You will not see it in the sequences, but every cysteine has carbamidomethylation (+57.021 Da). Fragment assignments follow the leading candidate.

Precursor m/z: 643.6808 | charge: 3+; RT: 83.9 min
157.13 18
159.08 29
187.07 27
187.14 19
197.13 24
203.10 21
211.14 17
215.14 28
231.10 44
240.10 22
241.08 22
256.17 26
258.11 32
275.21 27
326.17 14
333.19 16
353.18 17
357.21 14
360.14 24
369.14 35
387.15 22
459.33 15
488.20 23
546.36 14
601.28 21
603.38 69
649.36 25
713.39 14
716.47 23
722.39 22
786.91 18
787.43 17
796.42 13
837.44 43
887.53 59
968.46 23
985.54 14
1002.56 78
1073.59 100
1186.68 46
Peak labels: 159.08 [int(SA)], 187.07 [int(AD)], 187.14 [int(LT-CO)], 197.13 [int(LT-H2O)], 203.10 [int(TE-CO)], 215.14 [int(LT)], 231.10 [int(TE)], 240.10 [int(EQ-H2O)], 256.17 [b3], 258.11 [int(EQ)], 275.21 [y2], 357.21 [b4], 360.14 [int(TEE)], 369.14 [int(EEQ-H2O)], 387.15 [int(EEQ)], 459.33 [y4], 488.20 [int(TEEQ)], 546.36 [y5], 603.38 [y6], 649.36 [y13-NH3++], 713.39 [y14-H2O++], 716.47 [y7], 722.39 [y14++], 786.91 [y15++], 837.44 [y16++], 887.53 [y9], 985.54 [y10-NH3], 1002.56 [y10], 1073.59 [y11], 1186.68 [y12]
Candidate sequences: {"AALTEEQLADGNLGSALKK": "99%"}
Modifications: none
Chemical formula: C82H141N23O30
Theoretical neutral mass: 1928.0215 Da
Mass error: -0.5 ppm
Matched intensity: 84%
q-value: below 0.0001
Protein: Polyribonucleotide nucleotidyltransferase (pnp, Q5LN23)
Position in protein: 284-302
Neutral mass: 1928.021 Da
Order not fixed by the main ion series: A1-L3, E6-Q7, G11-N12, A16-L17

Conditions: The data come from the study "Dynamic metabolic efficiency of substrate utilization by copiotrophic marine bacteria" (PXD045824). Organisms in this study: Alteromonas macleodii and Ruegeria pomeroyi DSS-3. Sample details: strain: DSS-3; material: cells; medium: acetate. The proteins were cleaved with trypsin. MS instrument: Orbitrap Fusion.